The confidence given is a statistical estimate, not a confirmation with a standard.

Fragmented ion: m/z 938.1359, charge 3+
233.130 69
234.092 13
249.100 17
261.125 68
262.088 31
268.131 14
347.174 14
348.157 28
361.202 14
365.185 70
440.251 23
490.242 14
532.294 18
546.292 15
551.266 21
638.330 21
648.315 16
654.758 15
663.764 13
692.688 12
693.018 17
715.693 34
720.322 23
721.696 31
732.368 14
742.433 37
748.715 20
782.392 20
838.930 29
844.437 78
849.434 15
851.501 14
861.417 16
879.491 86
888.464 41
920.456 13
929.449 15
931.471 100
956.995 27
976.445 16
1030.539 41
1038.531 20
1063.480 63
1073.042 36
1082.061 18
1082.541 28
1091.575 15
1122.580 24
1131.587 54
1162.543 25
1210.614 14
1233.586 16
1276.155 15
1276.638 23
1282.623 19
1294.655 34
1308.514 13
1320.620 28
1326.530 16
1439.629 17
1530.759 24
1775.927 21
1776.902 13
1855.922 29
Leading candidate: TC[Carbamidomethyl]GTTVISHPVEPLSAVSDEEIWER
Posterior probability: 0.90
PTMs: carbamidomethylation on C2
Chemical formula: C121H190N32O43S
Error: +16.8 ppm
Explained intensity: 18%
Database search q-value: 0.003
Ion assignments:
234.092,a2
262.088,b2
490.242,y3
732.368,y5
861.417,y6
976.445,y7
1063.480,y8
1162.543,y9
1233.586,y10
1276.155,y23++
1282.623,b12
1320.620,y11
1530.759,y13
1855.922,y16

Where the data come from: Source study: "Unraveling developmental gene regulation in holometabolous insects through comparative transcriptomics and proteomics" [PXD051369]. Species: Bombyx mori. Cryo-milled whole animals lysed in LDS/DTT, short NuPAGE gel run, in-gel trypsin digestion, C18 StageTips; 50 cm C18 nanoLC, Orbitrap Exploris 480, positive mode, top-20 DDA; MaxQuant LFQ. Conditions of this sample: material: whole animal; time: egg, freshly laid (white); stage: egg. Digestion was done with trypsin. Setup: Orbitrap Exploris 480, HCD.